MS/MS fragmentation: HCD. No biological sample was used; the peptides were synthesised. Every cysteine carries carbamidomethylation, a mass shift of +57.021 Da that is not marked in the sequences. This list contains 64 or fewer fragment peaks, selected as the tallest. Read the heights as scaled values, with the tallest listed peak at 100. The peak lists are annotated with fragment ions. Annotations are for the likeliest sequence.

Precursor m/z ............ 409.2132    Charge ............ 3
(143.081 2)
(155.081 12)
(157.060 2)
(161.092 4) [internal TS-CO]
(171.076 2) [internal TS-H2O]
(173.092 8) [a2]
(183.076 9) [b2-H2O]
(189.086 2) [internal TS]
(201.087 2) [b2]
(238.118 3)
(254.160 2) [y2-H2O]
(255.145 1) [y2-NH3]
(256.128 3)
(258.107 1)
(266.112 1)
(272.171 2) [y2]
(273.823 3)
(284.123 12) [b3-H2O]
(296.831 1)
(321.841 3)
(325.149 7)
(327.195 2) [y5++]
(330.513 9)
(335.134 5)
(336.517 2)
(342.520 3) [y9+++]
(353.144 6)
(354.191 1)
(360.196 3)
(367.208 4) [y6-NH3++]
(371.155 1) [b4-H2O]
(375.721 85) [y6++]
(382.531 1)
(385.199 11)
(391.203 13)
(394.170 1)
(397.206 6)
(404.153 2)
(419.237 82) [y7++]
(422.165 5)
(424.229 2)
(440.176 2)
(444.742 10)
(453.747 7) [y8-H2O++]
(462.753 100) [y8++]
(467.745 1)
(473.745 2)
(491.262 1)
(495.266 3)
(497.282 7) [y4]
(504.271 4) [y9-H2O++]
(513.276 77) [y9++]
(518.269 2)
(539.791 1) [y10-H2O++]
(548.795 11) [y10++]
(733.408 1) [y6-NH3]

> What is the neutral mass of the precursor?
Neutral mass = 3 × (m/z − 1.00728) = 1224.618 Da.

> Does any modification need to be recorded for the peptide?
No, there is none to report.

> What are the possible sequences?
- EATSSPRPQPR, high, 99%